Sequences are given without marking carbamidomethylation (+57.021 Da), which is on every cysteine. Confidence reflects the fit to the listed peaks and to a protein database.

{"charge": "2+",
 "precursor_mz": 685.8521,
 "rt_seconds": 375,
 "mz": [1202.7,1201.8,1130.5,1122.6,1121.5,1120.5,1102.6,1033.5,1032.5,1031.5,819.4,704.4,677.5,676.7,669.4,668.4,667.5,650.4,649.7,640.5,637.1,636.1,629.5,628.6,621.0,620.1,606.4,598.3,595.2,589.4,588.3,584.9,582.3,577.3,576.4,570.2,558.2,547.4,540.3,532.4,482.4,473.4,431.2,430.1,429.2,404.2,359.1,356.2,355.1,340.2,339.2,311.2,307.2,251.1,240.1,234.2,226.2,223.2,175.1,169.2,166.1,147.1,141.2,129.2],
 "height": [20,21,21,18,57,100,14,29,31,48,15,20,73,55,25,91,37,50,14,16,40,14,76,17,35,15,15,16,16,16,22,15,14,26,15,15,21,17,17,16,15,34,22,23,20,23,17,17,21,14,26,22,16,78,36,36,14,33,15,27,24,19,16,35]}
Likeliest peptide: LHSDVDKGDGSIK
Posterior probability: 0.99
Mods: none
Molecular formula: C57H95N17O22
Calculated mass: 1369.6838 Da
Precursor error: +4.3 ppm
Explained intensity: 30%
Bond coverage: 8 of 12
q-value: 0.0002
From protein: Cadherin-7 (CDH7, Q9ULB5)
Organism: Homo sapiens
Order not fixed by the main ion series: D4-V5, G8-D9, G10-I12
Interpreted peaks: 147.1: y1, 404.2: y4, 576.4: y6, 704.4: y7, 819.4: y8, 1033.5: y10, 1120.5: y11, 629.5: y12++, 251.1: b2, 558.2: y6-H2O, 223.2: a2, 676.7: parent-H2O++, 1121.5: y11 13C

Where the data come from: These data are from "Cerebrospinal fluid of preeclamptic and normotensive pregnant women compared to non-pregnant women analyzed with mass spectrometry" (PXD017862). This sample is of Homo sapiens origin. CSF (1 mL) taken before anesthetic administration, centrifuged within one hour, stored at -80 °C; label-free LC-MS/MS on an Orbitrap Fusion Lumos. The peptides result from digestion with trypsin. Measured on Orbitrap Fusion Lumos. Fragments were measured at unit resolution, so match them within 0.5 m/z.